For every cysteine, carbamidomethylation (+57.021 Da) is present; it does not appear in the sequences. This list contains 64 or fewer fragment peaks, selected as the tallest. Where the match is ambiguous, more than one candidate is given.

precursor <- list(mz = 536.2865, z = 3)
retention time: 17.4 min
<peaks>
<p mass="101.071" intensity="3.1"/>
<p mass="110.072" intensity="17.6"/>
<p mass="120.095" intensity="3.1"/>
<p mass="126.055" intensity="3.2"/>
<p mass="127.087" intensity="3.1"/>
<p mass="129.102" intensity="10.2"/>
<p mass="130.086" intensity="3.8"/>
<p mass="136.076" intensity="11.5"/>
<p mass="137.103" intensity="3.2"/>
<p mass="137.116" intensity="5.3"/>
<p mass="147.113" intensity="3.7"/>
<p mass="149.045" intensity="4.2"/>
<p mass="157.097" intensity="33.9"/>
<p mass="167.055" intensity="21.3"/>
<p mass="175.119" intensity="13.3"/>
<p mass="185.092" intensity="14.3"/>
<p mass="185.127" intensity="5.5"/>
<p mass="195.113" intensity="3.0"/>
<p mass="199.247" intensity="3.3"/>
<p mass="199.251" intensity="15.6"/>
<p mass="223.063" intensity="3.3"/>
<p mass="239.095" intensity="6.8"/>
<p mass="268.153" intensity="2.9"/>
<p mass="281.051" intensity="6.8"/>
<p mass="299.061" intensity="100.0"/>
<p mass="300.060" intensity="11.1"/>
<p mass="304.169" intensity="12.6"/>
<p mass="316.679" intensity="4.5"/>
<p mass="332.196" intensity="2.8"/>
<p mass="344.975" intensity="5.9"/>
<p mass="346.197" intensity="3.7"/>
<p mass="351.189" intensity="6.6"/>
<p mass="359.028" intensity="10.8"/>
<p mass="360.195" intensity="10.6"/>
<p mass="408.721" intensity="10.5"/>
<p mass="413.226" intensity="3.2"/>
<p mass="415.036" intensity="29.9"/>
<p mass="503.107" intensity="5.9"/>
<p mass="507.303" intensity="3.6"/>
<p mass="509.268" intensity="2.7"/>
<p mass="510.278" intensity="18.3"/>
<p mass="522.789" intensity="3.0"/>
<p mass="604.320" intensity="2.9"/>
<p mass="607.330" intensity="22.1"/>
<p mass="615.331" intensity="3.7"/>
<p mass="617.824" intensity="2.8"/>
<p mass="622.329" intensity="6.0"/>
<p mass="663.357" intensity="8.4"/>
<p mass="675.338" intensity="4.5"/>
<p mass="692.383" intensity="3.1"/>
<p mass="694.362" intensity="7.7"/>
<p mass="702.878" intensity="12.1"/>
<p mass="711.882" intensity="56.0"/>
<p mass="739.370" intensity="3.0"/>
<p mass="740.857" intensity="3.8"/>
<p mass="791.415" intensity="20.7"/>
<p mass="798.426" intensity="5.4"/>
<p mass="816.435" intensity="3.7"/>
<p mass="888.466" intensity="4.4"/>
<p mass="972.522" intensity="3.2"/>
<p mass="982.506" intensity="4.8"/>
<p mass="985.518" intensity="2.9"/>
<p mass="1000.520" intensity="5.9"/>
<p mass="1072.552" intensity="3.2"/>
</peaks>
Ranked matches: {"SPPPRSPPPSPPTHR": "99%"}
Modified residues: none
Mass error: +0.1 ppm
Matched intensity: 50%
Bonds covered: 11 of 14
Protein: Nuclear envelope pore membrane protein POM 121 (POM121, Q96HA1)
Stretches of unproven order: S1-P2, P4-R5, T13-H14
Interpreted peaks: 110.072 (immonium H), 157.097 (a2+), 175.119 (y1+), 185.092 (b2+), 195.113 (int PP), 268.153 (b5++), 304.169 (y5++), 351.189 (b7-H2O++), 360.195 (b7++), 408.721 (b8++), 413.226 (y3+), 510.278 (y4+), 604.320 (b6-H2O+), 607.330 (y5+), 622.329 (b6+), 663.357 (y12++), 694.362 (y6+), 702.878 (y13-H2O++), 711.882 (y13++), 791.415 (y7+), 798.426 (b8-H2O+), 816.435 (b8+), 888.466 (y8+), 972.522 (a10+), 982.506 (b10-H2O+), 985.518 (y9+), 1000.520 (b10+), 1072.552 (y10+)

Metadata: Material from Homo sapiens was analysed. The sample: strain: HEK293; material: cells; method: SILAC labelling; fraction: 03. Digestion of the proteins employed trypsin. These are HCD spectra.